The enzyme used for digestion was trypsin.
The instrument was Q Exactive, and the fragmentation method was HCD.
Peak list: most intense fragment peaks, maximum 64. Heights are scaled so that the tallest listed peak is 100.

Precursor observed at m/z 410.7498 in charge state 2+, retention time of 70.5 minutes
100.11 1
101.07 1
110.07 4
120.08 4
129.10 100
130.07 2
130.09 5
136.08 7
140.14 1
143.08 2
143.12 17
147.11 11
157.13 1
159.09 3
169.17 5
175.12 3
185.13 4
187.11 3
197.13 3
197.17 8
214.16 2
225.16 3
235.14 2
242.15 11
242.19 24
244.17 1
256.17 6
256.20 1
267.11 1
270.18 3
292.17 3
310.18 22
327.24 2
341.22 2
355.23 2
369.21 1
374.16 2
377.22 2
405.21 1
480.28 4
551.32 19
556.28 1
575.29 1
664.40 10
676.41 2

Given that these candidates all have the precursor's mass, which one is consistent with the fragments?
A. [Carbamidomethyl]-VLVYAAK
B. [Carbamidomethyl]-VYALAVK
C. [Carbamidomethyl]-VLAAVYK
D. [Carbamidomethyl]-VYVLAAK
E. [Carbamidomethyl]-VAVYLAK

Option C, [Carbamidomethyl]-VLAAVYK. Looking at matched b and y ions, we get 4 for A, 2 for B, 7 for C, 2 for D and 2 for E.

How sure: fairly high, 90%
Fragment ions:
129.10: a1
242.19: a2
310.18: y2
551.32: y5
242.15: AAV internal
147.11: y1
664.40: y6
136.08: Y immonium
256.17: LAA internal
130.09: y1-NH3
480.28: y4
185.13: LA internal
270.18: b2
292.17: y2-H2O
341.22: b3
355.23: LAAV internal
143.08: AA internal
405.21: AAVY internal
157.13: LA-CO internal